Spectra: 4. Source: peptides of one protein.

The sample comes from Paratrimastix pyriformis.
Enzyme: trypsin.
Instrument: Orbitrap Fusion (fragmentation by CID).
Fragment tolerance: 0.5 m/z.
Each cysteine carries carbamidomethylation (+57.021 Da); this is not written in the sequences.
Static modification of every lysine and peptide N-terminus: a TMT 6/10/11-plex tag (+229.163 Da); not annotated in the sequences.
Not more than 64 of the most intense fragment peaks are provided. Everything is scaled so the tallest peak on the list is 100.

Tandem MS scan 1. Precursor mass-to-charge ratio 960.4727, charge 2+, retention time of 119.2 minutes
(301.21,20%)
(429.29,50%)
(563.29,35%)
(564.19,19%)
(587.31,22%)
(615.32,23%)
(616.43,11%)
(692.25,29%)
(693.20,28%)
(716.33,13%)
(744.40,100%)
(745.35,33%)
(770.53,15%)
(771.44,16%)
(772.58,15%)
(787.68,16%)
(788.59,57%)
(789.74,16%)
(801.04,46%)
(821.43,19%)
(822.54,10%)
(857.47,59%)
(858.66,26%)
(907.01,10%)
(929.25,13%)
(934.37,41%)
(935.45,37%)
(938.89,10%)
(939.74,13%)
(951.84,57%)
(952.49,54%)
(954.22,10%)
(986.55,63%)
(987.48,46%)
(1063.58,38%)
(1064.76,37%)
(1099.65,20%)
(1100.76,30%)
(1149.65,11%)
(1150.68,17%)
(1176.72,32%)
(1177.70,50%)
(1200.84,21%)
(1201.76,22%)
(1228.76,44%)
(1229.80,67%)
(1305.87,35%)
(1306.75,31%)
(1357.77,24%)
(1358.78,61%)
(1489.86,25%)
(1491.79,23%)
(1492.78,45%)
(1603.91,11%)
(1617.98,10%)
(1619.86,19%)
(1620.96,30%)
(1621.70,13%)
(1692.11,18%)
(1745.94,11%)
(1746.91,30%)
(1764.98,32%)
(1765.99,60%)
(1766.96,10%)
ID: AQWEIELEEMQER (prob. 0.99)
Ions assigned:
b4 744.40
b6 986.55
b5 857.47
precursor-H2O++ 951.84
b2 429.29
b6 M+1 987.48
b8 1228.76
y7 934.37
y8 1063.58
y4 563.29
y10 1305.87
b4 M+1 745.35
y9 1176.72
y10 M+1 1306.75
y5 692.25
b5 M+1 858.66
b9 1357.77
y11 1491.79
b3 615.32
a3 587.31
b1 301.21
b7 1099.65
y6 821.43
y12 1619.86
a4 716.33
b3 M+1 616.43
b12 1745.94
y6 M+1 822.54

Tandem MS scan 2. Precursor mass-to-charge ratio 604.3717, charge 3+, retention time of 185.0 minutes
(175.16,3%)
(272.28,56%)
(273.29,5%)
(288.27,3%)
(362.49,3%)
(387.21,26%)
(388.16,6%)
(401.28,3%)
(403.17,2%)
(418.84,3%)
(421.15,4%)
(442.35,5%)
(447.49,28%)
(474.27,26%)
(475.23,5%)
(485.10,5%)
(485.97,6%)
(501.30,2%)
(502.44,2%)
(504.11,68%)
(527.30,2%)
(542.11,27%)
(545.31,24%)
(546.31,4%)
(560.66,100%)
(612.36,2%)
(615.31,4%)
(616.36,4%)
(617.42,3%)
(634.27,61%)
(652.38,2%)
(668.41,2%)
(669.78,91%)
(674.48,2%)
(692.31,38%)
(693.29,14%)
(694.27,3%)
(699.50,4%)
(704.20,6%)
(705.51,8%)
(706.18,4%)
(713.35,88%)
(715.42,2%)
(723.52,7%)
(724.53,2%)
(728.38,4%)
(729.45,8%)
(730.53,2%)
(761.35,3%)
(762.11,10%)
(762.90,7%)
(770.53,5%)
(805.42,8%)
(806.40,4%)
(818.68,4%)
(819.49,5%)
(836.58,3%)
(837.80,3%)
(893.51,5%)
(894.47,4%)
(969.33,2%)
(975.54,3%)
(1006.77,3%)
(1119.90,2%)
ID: LVPLAIGLLFASDPR (prob. 0.99)
Ions assigned:
b9++ 560.66
b11++ 669.78
b12++ 713.35
b8++ 504.11
b10++ 634.27
y2 272.28
y6 692.31
b7++ 447.49
y4 474.27
y3 387.21
y5 545.31
y6 M+1 693.29
y7 805.42
b5-H2O 705.51
b5 723.52
y3 M+1 388.16
y4 M+1 475.23
b13++ 770.53
b2 442.35
y7 M+1 806.40
y5 M+1 546.31
b6-H2O 818.68
b6 836.58
b8 1006.77
y1 175.16
y9 975.54
y5-H2O 527.30
y7++ 403.17
b5 M+1 724.53
b4 652.38

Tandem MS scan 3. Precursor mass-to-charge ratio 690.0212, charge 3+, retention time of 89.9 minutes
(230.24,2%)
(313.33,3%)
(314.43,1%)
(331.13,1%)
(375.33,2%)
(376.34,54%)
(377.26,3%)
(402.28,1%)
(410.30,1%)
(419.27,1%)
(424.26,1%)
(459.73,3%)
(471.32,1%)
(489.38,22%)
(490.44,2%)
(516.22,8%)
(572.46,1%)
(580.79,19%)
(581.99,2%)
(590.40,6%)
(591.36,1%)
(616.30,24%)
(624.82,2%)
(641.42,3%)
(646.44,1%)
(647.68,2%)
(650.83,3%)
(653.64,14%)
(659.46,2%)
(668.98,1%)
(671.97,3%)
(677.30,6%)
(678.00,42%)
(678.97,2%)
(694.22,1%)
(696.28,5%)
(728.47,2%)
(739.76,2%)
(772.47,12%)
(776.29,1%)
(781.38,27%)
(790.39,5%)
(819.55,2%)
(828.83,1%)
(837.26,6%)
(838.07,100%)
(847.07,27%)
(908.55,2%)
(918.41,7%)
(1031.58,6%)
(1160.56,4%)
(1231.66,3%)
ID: QECEAALEACSTLK (prob. 0.99)
Ions assigned:
b13-H2O++ 838.07
y1 376.34
b12-H2O++ 781.38
b13++ or y13-H2O++ 847.07
b9++ 616.30
y2 489.38
b8++ 580.79
b7++ 516.22
b6 918.41
y3 590.40
b7 1031.58
y4 677.30
b10++ 696.28
b12++ 790.39
b8 1160.56
y1 M+1 377.26
b9 1231.66
y5-H2O 819.55
y6 908.55
b11++ 739.76
y4-H2O 659.46
y2 M+1 490.44
y3 M+1 591.36

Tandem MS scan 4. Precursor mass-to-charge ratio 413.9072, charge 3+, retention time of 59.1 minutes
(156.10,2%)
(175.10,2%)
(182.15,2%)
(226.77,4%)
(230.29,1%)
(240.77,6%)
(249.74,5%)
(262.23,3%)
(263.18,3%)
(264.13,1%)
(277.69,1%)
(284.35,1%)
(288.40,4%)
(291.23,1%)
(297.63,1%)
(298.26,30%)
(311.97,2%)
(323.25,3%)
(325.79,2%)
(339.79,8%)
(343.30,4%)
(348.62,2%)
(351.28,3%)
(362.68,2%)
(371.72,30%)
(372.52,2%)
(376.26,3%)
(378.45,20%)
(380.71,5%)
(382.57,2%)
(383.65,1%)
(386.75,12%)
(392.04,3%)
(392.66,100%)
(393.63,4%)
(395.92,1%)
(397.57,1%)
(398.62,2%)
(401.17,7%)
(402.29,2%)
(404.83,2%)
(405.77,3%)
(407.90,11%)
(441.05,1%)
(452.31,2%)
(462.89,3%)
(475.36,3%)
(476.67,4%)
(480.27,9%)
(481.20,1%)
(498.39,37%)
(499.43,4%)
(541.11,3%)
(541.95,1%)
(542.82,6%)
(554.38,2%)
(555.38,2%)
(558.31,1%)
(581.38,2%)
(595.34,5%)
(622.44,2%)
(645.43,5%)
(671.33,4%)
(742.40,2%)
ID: LHDM[Oxidation]PLIR (prob. 0.99)
Ions assigned:
y4 498.39
b4++ 371.72
b3++ 298.26
precursor-H2O+++ 407.90
b2 480.27
y6++ 380.71
y4++ 249.74
b3 595.34
y5 645.43
y4 M+1 499.43
b1 343.30
y5++ 323.25
y1 175.10
b4 742.40
b2 M+1 481.20

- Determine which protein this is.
  26S proteasome non-ATPase regulatory subunit 2 (PAPYR_8540, A0ABQ8UAF9).

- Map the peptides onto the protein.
  LHDMPLIR (68-75), QECEAALEACSTLK (362-375), LVPLAIGLLFASDPR (451-465), AQWEIELEEMQER (858-870).

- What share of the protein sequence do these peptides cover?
  The peptides include 50 of the 916 residues of the protein (5%).